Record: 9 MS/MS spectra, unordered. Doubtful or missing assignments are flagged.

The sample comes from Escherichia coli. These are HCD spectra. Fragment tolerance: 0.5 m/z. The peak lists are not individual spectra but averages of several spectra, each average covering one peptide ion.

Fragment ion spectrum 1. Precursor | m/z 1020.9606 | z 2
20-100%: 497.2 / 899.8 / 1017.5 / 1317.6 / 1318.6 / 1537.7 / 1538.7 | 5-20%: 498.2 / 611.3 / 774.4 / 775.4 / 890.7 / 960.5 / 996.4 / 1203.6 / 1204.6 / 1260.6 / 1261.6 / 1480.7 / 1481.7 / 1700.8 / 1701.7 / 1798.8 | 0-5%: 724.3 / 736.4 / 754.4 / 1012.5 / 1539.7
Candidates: {"GWPYGYGGWGWYNPGPAR": "99%"}
Modified residues: none
Organism: Escherichia coli
Fragment ions: 497.2 is y5, 498.2 is y5 13C, 611.3 is y6, 724.3 is b6, 774.4 is y7, 775.4 is y7 13C, 899.8 is y16 2+, 960.5 is y8, 996.4 is a9, 1017.5 is y9, 1203.6 is y10, 1204.6 is y10 13C, 1260.6 is y11, 1261.6 is y11 13C, 1317.6 is y12, 1318.6 is y12 13C, 1480.7 is y13, 1537.7 is y14, 1538.7 is y14 13C, 1700.8 is y15

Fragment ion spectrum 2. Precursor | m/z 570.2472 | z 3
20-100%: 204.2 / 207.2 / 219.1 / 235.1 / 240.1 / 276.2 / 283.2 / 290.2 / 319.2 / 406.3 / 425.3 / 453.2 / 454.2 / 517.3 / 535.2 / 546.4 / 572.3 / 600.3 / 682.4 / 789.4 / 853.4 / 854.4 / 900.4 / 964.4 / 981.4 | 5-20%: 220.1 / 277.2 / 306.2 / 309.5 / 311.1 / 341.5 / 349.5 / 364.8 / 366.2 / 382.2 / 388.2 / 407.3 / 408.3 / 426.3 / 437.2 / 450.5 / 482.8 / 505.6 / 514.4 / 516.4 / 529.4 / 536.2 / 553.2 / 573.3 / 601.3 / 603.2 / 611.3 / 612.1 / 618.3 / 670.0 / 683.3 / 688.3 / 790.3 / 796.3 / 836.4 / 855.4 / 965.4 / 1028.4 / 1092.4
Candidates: {"FAAYFQQGNM(+15.99)ESN(+0.98)GK": "99%"}
Modified residues: oxidation on M10 and deamidation on N13
Organism: Escherichia coli
Fragment ions: 204.2 is y2, 219.1 is b2, 290.2 is b3, 319.2 is y3, 406.3 is y4, 407.3 is y4 13C, 453.2 is b4, 514.4 is b9 2+, 517.3 is y5-H2O, 535.2 is y5, 536.2 is y5 13C, 600.3 is b5, 601.3 is b5 13C, 682.4 is y6, 683.3 is y6 13C, 796.3 is y7, 836.4 is y8-NH3, 853.4 is y8, 854.4 is y8 13C, 981.4 is y9

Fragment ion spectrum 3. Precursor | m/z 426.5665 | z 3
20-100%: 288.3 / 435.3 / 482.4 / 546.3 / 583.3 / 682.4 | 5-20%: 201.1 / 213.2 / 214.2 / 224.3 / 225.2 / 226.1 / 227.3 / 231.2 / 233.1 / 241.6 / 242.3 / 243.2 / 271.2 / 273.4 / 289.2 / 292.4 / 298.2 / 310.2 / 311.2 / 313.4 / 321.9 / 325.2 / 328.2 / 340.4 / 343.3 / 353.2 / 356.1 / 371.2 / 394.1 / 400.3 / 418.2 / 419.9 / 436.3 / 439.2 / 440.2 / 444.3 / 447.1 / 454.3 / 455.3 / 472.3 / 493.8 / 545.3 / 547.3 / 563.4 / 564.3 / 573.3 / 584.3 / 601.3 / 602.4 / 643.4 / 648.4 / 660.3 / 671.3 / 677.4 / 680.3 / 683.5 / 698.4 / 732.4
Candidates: {"KIETENQFLR": "99%"}
Modified residues: none
Organism: Escherichia coli
Fragment ions: 224.3 is b2-H2O, 225.2 is b2-NH3, 242.3 is b2, 271.2 is y2-NH3, 288.3 is y2, 343.3 is a3, 353.2 is b3-H2O, 371.2 is b3, 435.3 is y3, 436.3 is y3 13C, 444.3 is a4, 454.3 is y7 2+ or b4-H2O, 472.3 is b4, 545.3 is y4-H2O, 546.3 is y4-NH3, 547.3 is y4-NH3 13C, 563.4 is y4, 583.3 is b5-H2O, 601.3 is b5, 602.4 is b5 13C, 660.3 is y5-NH3, 677.4 is y5

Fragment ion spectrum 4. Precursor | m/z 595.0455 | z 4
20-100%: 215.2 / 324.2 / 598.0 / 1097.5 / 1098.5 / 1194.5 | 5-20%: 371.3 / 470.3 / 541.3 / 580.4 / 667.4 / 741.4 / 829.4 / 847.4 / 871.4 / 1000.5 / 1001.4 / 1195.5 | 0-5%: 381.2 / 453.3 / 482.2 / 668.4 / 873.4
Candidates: {"ELAGVAGC(+57.02)AVAIAPPEMYIDMAK": "90%"}
Modified residues: carbamidomethylation on C8
Organism: Escherichia coli
Fragment ions: 215.2 is a2, 371.3 is b4, 453.3 is b5-NH3, 470.3 is b5, 541.3 is b6, 580.4 is b7-H2O, 598.0 is y10 2+, 741.4 is b8-NH3, 829.4 is b9, 871.4 is y7, 1000.5 is y8, 1001.4 is y8 13C, 1097.5 is y9, 1098.5 is y9 13C, 1194.5 is y10, 1195.5 is y10 13C

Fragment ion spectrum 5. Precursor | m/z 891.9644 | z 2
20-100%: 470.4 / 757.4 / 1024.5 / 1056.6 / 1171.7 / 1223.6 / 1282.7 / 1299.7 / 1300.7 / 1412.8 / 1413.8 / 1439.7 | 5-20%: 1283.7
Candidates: {"LDAALQDEVAASEGFL(+6.02)K": "90%"}
Modified residues: a heavy SILAC label on L16
Organism: Escherichia coli
Fragment ions: 470.4 is y4, 757.4 is y7, 1056.6 is y10, 1171.7 is y11, 1282.7 is y12-NH3, 1283.7 is y12-NH3 13C, 1299.7 is y12, 1300.7 is y12 13C, 1412.8 is y13, 1413.8 is y13 13C

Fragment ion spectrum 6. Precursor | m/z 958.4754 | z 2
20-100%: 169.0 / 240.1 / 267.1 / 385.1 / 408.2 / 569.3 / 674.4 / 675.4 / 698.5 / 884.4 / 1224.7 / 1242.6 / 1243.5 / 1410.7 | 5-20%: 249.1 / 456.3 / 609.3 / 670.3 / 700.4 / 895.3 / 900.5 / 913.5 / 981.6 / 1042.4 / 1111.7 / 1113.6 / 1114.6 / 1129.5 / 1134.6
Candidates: {"LAAIEAEWETQPAPAAFT": "90%"}
Modified residues: none
Organism: Escherichia coli
Fragment ions: 249.1 is y2-H2O, 267.1 is y2, 569.3 is b6, 670.3 is a7, 674.4 is y7, 675.4 is y7 13C, 698.5 is b7, 884.4 is b8, 1114.6 is b10, 1224.7 is b11-H2O, 1242.6 is b11, 1243.5 is b11 13C, 1410.7 is b13

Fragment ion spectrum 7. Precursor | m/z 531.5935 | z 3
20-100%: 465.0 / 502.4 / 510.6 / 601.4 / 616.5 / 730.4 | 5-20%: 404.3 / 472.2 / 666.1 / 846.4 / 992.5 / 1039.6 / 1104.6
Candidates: {"DM(+15.99)VKPEEM(+15.99)VVLDR": "90%"}
Modified residues: oxidation on M2 and oxidation on M8
Organism: Escherichia coli
Fragment ions: 472.2 is b4-H2O, 502.4 is y4, 601.4 is y5, 616.5 is y10 2+, 666.1 is y11 2+, 730.4 is y12-H2O 2+ or y6-H2O, 992.5 is b8

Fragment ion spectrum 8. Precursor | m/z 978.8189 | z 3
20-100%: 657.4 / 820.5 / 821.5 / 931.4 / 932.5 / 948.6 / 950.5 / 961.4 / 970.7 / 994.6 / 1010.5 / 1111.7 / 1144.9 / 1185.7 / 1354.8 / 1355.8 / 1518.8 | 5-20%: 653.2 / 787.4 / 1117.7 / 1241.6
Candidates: {"GPLTFAQSFPANVSYNEYQYAIVQAR": "60%"}
Fragment ions: 657.4 is y6, 820.5 is y7, 932.5 is b9-NH3, 948.6 is y8, 1111.7 is y9, 1117.7 is b11, 1354.8 is y11

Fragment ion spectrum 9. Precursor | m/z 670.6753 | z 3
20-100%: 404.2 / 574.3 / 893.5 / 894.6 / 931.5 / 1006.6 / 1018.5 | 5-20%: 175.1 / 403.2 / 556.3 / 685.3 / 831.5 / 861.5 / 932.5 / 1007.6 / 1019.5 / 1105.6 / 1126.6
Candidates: {"AQAMYGGSLLSTQQGLWAK": "60%"}
Fragment ions: 404.2 is y3, 556.3 is y5-H2O, 574.3 is y5, 685.3 is y6-NH3, 861.5 is y16-H2O 2+ or b9-H2O, 931.5 is y8, 1018.5 is y9, 1019.5 is y9 13C